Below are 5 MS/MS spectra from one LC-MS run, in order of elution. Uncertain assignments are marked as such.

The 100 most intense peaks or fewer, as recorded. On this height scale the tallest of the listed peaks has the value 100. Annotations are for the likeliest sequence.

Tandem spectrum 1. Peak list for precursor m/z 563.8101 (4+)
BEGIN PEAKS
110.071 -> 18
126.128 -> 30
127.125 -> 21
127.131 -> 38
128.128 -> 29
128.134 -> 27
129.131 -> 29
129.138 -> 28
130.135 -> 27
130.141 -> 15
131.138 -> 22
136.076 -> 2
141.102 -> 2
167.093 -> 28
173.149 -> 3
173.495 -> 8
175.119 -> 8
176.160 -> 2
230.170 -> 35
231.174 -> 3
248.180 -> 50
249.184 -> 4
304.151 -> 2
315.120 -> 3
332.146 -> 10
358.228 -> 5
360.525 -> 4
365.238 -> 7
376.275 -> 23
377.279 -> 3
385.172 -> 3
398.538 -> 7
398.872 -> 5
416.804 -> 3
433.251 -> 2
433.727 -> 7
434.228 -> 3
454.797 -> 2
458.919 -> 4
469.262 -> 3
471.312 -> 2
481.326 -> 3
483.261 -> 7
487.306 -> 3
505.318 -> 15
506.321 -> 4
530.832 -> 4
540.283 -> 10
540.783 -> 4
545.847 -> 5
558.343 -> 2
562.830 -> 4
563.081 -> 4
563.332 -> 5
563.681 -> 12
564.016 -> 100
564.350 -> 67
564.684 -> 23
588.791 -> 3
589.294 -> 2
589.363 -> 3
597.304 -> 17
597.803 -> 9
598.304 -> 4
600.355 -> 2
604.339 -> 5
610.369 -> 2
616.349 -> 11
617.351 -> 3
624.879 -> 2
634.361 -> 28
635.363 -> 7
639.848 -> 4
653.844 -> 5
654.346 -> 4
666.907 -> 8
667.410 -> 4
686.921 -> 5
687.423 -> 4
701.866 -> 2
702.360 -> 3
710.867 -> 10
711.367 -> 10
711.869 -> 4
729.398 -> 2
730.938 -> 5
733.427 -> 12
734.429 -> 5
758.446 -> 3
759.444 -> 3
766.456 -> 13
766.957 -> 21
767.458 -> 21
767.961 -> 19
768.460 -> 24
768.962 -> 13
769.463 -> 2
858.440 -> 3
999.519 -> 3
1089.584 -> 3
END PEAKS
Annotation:
  376.275 y1
  505.318 y2
  634.361 y3
  733.427 y4
  433.727 b5^2
  483.261 b6^2
  540.283 b7^2
  360.525 b7^3
  597.304 b8^2
  398.538 b8^3
  653.844 b9^2
  710.867 b10^2
  487.306 y2-18
  616.349 y3-18
  588.791 b8-17^2
  701.866 b10-18^2
  702.360 b10-17^2
  110.071 imm H
  136.076 imm Y
  230.170 whole tag
  126.128 tag reporter
  127.125 tag reporter
  127.131 tag reporter
  128.128 tag reporter
  128.134 tag reporter
  129.131 tag reporter
  129.138 tag reporter
  130.135 tag reporter
  130.141 tag reporter
  131.138 tag reporter
  231.174 whole tag 13C
  377.279 y1 13C
  398.872 b8^3 13C
  434.228 b5^2 13C
  506.321 y2 13C
  540.783 b7^2 13C
  589.294 b8-17^2 13C
  597.803 b8^2 13C
  598.304 b8^2 13C2
  617.351 y3-18 13C
  635.363 y3 13C
  654.346 b9^2 13C
  711.367 b10^2 13C
  711.869 b10^2 13C2
  734.429 y4 13C
Peptide matches:
1) [TMT6plex]-H[Carbamidomethyl]HAAYVNNLNVVEEK[TMT6plex] (less likely, 35%)
2) [TMT6plex]-HH[Carbamidomethyl]AAYVNNLNVVEEK[TMT6plex] (less likely, 35%)
The site of the modification is ambiguous.
Precursor neutral mass: 2251.211 Da

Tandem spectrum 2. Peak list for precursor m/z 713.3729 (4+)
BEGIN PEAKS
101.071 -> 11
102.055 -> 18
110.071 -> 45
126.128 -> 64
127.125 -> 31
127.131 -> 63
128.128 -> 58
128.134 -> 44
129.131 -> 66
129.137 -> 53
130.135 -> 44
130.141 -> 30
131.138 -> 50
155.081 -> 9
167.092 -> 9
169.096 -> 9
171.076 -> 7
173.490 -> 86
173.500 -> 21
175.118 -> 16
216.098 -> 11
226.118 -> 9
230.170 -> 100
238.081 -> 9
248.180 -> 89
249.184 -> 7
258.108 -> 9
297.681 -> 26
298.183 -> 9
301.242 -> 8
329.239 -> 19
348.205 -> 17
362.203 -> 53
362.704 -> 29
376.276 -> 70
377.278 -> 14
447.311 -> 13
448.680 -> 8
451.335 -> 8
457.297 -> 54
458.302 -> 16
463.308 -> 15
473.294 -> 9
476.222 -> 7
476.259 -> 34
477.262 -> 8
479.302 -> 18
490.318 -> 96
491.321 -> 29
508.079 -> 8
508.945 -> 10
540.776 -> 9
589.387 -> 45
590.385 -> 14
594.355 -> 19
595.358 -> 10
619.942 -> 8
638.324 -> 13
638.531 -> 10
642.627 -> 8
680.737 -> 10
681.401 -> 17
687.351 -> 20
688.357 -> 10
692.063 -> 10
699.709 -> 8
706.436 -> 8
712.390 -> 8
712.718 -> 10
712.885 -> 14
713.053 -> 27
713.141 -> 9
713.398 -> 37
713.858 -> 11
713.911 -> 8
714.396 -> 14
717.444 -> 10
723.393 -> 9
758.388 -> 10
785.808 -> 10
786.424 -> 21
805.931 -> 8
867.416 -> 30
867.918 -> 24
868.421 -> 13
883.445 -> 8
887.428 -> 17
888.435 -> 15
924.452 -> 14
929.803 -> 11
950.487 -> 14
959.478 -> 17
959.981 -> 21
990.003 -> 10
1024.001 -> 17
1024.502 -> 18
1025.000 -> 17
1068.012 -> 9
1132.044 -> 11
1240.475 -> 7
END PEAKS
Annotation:
  376.276 y1
  490.318 y2
  589.387 y3
  717.444 y4
  950.487 y15^2
  329.239 b1
  457.297 b2
  594.355 b3
  297.681 b3^2
  723.393 b4
  362.203 b4^2
  476.259 b6^2
  540.776 b7^2
  867.416 b13^2
  959.478 b15^2
  1024.001 b16^2
  473.294 y2-17
  301.242 a1
  216.098 internal-SQ
  101.071 imm Q
  102.055 imm E
  110.071 imm H
  230.170 whole tag
  126.128 tag reporter
  127.125 tag reporter
  127.131 tag reporter
  128.128 tag reporter
  128.134 tag reporter
  129.131 tag reporter
  129.137 tag reporter
  130.135 tag reporter
  130.141 tag reporter
  131.138 tag reporter
  298.183 b3^2 13C
  362.704 b4^2 13C
  377.278 y1 13C
  458.302 b2 13C
  491.321 y2 13C
  590.385 y3 13C
  595.358 b3 13C
  867.918 b13^2 13C
  868.421 b13^2 13C2
  959.981 b15^2 13C
  1024.502 b16^2 13C
  1025.000 b16^2 13C2
Peptide matches:
1) [TMT6plex]-VQHELDEAEERAD[Dehydrated]IAESQVNK[TMT6plex] (less likely, 30%)
2) [TMT6plex]-VQHELDEAE[Dehydrated]ERADIAESQVNK[TMT6plex] (less likely, 25%)
3) [TMT6plex]-VQHELDEAEE[Dehydrated]RADIAESQVNK[TMT6plex] (less likely, 25%)
4) [TMT6plex]-VQHELDE[Dehydrated]AEERADIAESQVNK[TMT6plex] (less likely, 5%)
The site of the modification is ambiguous.
Precursor neutral mass: 2849.462 Da

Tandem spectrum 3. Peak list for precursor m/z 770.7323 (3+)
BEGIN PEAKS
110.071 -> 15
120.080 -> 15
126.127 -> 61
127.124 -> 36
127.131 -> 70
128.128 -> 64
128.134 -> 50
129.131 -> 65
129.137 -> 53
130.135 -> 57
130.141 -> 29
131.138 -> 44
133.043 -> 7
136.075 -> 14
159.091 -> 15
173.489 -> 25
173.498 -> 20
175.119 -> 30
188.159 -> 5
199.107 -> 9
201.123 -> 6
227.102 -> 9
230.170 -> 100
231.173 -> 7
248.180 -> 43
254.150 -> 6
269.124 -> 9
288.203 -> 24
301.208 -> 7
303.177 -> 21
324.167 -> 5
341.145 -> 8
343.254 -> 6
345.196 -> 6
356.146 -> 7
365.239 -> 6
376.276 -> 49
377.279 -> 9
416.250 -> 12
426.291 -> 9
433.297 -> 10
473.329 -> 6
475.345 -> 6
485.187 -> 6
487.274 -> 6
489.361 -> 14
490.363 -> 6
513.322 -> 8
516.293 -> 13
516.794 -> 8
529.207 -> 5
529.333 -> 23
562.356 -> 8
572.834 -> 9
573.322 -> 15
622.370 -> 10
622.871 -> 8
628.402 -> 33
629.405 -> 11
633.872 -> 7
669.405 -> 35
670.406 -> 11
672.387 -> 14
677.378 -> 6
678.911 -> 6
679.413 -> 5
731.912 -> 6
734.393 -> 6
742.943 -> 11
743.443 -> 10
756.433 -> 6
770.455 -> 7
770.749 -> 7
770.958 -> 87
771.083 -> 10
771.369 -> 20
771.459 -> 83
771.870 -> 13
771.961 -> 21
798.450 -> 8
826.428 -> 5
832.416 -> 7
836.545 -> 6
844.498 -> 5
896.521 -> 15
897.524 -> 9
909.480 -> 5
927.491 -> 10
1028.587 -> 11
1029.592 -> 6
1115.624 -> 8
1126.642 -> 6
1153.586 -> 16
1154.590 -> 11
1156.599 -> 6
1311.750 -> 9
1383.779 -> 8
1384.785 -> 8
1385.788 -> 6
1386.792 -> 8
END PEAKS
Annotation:
  175.119 y1
  669.405 y7
  798.450 y8
  927.491 y9
  1153.586 y11
  416.250 b1
  529.333 b2
  628.402 b3
  896.521 b7
  1156.599 b9
  909.480 y9-18
  254.150 internal-VPG
  269.124 internal-PGGG
  356.146 internal-EPE
  485.187 internal-EPEE
  529.207 internal-PGGGME
  159.091 imm W
  230.170 whole tag
  126.127 tag reporter
  127.124 tag reporter
  127.131 tag reporter
  128.128 tag reporter
  128.134 tag reporter
  129.131 tag reporter
  129.137 tag reporter
  130.135 tag reporter
  130.141 tag reporter
  131.138 tag reporter
  231.173 whole tag 13C
  629.405 b3 13C
  670.406 y7 13C
  897.524 b7 13C
  1154.590 y11 13C
Peptide matches:
1) [TMT6plex]-WIVPGGGMEPEEEPGVAAVR at M+1 (highly likely, 90%)
PTMs: a TMT 6/10/11-plex tag on the N-terminus
Elemental formula: C100[13C]4H162N25[15N]O31S
Monoisotopic mass: 2308.1725 Da
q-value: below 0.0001
Taxon: Sus scrofa
Precursor neutral mass: 2309.175 Da (M+1 peak)

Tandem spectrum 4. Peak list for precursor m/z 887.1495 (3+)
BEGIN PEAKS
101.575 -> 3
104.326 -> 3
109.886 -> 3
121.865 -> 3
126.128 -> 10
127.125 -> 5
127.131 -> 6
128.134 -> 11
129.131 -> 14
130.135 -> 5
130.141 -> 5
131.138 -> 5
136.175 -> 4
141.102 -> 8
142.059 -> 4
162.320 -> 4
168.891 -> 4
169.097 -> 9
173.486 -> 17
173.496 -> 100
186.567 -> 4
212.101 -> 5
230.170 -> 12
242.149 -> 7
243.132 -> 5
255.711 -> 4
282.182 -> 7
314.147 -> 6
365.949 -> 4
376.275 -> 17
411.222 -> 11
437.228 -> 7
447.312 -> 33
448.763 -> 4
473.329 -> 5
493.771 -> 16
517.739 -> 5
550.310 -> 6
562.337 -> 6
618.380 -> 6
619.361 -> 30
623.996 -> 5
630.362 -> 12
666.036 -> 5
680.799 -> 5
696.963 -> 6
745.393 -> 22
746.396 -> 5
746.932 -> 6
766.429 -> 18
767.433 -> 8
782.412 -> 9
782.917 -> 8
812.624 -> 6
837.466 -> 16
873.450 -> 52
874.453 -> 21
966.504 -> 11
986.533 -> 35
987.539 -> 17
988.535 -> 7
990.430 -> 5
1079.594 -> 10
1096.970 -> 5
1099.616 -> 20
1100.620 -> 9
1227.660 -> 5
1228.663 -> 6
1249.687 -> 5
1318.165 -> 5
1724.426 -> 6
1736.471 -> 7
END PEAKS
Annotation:
  376.275 y1
  447.312 y2
  562.337 y3
  619.361 y4
  766.429 y5
  837.466 y6
  966.504 y7
  1079.594 y8
  630.362 b4
  745.393 b5
  873.450 b6
  986.533 b7
  1099.616 b8
  473.329 a3
  141.102 internal-PA-28
  169.097 internal-PA
  212.101 internal-NP
  242.149 internal-QI
  243.132 internal-LE
  282.182 internal-PAL
  314.147 internal-QAN
  411.222 internal-PALE
  230.170 whole tag
  126.128 tag reporter
  127.125 tag reporter
  127.131 tag reporter
  128.134 tag reporter
  129.131 tag reporter
  130.135 tag reporter
  130.141 tag reporter
  131.138 tag reporter
  746.396 b5 13C
  767.433 y5 13C
  874.453 b6 13C
  987.539 b7 13C
  988.535 b7 13C2
  1100.620 b8 13C
Peptide matches:
1) [TMT6plex]-GTLEDQIIQANPALEAFGN[Deamidated]AK[TMT6plex] (almost certain, 99%)
PTMs: a TMT 6/10/11-plex tag on the N-terminus, deamidation on N19 and a TMT 6/10/11-plex tag on K21
Elemental formula: C112[13C]8H193N27[15N]2O38
Monoisotopic mass: 2658.4270 Da
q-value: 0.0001
Precursor neutral mass: 2658.427 Da

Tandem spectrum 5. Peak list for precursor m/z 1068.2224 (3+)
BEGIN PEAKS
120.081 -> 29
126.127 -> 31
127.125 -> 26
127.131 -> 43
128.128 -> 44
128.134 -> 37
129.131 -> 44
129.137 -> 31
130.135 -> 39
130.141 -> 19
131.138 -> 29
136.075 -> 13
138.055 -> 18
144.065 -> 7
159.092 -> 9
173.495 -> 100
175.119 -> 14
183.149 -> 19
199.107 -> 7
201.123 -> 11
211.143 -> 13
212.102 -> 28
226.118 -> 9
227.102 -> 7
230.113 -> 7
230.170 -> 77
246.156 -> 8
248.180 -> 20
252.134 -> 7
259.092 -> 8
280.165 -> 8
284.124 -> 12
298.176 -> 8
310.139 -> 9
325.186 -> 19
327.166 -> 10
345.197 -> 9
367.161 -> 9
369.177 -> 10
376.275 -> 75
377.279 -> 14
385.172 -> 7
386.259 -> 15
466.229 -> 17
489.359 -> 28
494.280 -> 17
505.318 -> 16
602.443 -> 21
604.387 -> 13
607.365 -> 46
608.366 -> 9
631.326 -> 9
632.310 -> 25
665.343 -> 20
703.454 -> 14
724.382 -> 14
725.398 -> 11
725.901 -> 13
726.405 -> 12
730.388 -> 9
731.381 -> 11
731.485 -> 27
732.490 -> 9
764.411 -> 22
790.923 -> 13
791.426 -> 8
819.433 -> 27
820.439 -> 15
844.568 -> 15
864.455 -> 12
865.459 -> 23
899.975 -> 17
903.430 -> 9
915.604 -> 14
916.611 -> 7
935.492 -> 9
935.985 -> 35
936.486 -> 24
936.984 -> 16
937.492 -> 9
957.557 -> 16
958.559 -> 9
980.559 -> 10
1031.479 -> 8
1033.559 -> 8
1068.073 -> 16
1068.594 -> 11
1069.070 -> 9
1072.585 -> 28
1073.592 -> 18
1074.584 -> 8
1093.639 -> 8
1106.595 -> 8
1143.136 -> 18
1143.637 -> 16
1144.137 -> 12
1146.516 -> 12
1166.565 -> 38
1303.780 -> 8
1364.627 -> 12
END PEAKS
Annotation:
  376.275 y1
  489.359 y2
  602.443 y3
  731.485 y4
  844.568 y5
  915.604 y6
  345.197 b1
  632.310 b4
  731.381 b5
  903.430 b7
  1146.516 b10
  1364.627 b12
  325.186 internal-PNI
  120.081 imm F
  230.170 whole tag
  126.127 tag reporter
  127.125 tag reporter
  127.131 tag reporter
  128.128 tag reporter
  128.134 tag reporter
  129.131 tag reporter
  129.137 tag reporter
  130.135 tag reporter
  130.141 tag reporter
  131.138 tag reporter
  377.279 y1 13C
  732.490 y4 13C
  916.611 y6 13C
Peptide matches:
1) [TMT6plex]-DATN[Deamidated]VGDEGGFAPNILENNEALELLK[TMT6plex] (about even, 60%)
2) [TMT6plex]-DATNVGDEGGFAPN[Deamidated]ILENNEALELLK[TMT6plex] (less likely, 5%)
The site of the modification is ambiguous.
Precursor neutral mass: 3201.645 Da

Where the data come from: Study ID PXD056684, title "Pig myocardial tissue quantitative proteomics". Sample origin: Sus scrofa domesticus. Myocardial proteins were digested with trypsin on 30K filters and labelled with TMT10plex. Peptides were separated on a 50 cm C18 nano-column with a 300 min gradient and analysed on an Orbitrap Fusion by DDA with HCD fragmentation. Sample details: strain: Large White; material: myocardial tissue. enzyme=trypsin. Fragmentation was carried out by HCD, with Orbitrap Fusion as the instrument.